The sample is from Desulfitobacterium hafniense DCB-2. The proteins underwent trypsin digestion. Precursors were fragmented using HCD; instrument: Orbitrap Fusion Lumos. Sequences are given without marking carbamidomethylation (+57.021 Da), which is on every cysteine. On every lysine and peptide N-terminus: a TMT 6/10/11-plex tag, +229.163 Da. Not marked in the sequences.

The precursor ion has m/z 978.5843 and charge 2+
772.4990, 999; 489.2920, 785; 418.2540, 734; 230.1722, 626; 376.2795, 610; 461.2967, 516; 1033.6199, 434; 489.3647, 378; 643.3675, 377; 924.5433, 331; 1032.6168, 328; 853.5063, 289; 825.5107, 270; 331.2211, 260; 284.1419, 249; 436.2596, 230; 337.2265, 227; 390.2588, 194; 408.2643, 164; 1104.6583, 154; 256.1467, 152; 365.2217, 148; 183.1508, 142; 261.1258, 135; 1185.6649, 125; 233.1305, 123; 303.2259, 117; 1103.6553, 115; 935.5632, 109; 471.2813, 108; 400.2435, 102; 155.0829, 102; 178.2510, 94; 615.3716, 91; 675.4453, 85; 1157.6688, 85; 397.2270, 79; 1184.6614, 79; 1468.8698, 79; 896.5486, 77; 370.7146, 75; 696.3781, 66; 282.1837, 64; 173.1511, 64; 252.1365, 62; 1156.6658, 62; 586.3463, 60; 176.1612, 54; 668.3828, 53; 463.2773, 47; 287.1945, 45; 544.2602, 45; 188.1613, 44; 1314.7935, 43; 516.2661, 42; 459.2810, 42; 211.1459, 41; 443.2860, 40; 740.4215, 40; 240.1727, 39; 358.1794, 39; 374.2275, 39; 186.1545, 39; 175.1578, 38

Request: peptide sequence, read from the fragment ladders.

Taking the precursor at m/z 978.5843 with its charge of 2+, we get a neutral mass of 1955.154 Da.

The y ions, taken from the C-terminus, build up from water plus a proton (19.018):
y1 376.2795: +357.2617 = K(+229.16)
y2 489.3647: +113.0852 = L/I
y3 675.4453: +186.0806 = W
y4 772.4990: +97.0537 = P
y5 935.5632: +163.0642 = Y
y6 1032.6168: +97.0536 = P
y7 1103.6553: +71.0385 = A
Intact peptide (MH+) less the final y ion: 852.51 = unidentified residues

The b series goes from the N-terminus, and its starting value is a proton (1.007):
b1 331.2211: +330.2138 = T with the terminal +229.16
b2 418.2540: +87.0329 = S
b3 489.2920: +71.0380 = A
b4 586.3463: +97.0543 = P
b5 643.3675: +57.0212 = G
b6 740.4215: +97.0540 = P
b7 853.5063: +113.0848 = L/I
b8 924.5433: +71.0370 = A
b10 1184.6614: +260.1181 = possibly L/I + M(+15.99), or P + Y (order not shown)

Match = TSAPGPIAPYPWIK, mass (calc.) = 1955.129 Da. Telling L from I takes more than these masses.

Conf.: confident
Fragment assignments:
y1: 376.2795
y2: 489.3647
y3: 675.4453
y4: 772.4990
y5: 935.5632
y6: 1032.6168
y7: 1103.6553
b1: 331.2211
b2: 418.2540
b3: 489.2920
b4: 586.3463
b5: 643.3675
b6: 740.4215
b7: 853.5063
b8: 924.5433
b10: 1184.6614
b2-H2O: 400.2435
b3-H2O: 471.2813
a1: 303.2259
a2: 390.2588
a3: 461.2967
a5: 615.3716
a7: 825.5107
a8: 896.5486
a10: 1156.6658
internal PG: 155.0829
internal PI-CO: 183.1508
internal PI: 211.1459
internal PY-CO: 233.1305
internal PGP: 252.1365
internal PW-CO: 256.1467
internal PY: 261.1258
internal PIA: 282.1837
internal PW: 284.1419
internal PYP: 358.1794
internal PGPI: 365.2217
internal PWI: 397.2270
internal PGPIA: 436.2596
internal PYPW: 544.2602
intact tag: 230.1722
y7+i: 1104.6583
a10+i: 1157.6688